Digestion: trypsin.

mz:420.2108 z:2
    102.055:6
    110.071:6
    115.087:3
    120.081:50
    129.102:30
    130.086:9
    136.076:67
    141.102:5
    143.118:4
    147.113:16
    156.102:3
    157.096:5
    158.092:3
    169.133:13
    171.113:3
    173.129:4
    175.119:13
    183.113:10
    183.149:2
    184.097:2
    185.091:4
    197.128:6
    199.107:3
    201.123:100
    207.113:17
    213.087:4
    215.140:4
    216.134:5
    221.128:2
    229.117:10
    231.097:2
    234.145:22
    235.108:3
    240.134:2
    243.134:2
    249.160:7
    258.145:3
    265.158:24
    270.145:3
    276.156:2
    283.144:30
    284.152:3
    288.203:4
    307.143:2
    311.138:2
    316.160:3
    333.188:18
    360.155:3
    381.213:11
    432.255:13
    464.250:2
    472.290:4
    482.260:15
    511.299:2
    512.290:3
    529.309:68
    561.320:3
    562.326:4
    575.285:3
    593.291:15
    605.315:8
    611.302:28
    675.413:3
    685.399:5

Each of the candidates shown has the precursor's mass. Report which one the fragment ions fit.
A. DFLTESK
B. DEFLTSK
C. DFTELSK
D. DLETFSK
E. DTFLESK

Final answer: D, DLETFSK.

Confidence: confident, 98%
Assignments:
ion	m/z
a2	201.123
immonium F	120.081
y1-H2O	129.102
y5	611.302
y2	234.145
y1	147.113
y5-H2O	593.291
y4	482.260
y3	381.213
b2	229.117
y1-NH3	130.086
immonium E	102.055
y2-H2O	216.134
y4-H2O	464.250